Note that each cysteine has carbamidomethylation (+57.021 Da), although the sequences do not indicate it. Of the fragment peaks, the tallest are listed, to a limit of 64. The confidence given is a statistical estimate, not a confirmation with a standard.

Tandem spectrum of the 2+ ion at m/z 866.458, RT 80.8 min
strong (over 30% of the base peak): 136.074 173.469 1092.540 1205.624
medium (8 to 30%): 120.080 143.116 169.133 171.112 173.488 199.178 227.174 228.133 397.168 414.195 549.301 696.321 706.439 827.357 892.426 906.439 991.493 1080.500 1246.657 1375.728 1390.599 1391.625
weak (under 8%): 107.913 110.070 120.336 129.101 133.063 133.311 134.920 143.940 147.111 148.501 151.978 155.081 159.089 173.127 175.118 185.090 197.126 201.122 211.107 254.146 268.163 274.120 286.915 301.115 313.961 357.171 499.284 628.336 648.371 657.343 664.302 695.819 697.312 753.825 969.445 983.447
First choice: LNEGLLTVDEVSSSLR (0.99)
Formula: C73H126N20O28; Bonds covered: 10 of 15; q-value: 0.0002; Residues the ladder does not order: L1-N2, D9-E10, S12-L15
Peaks accounted for: 175.118: y1; 211.107: b2-NH3; 228.133: b2; 357.171: b3; 397.168: b4-NH3; 414.195: b4; 549.301: y5; 648.371: y6; 892.426: y8; 991.493: y9; 1092.540: y10; 1205.624: y11; 1375.728: y13

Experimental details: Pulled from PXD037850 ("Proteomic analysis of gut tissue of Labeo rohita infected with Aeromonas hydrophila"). Sample source (organism): Labeo rohita. Sample details: material: intestine tissue; treatment: vehicle (PBS injection); time: 48 hours post infection. Digestion was done with trypsin. The instrument in this experiment was Orbitrap Fusion; ions were fragmented by HCD.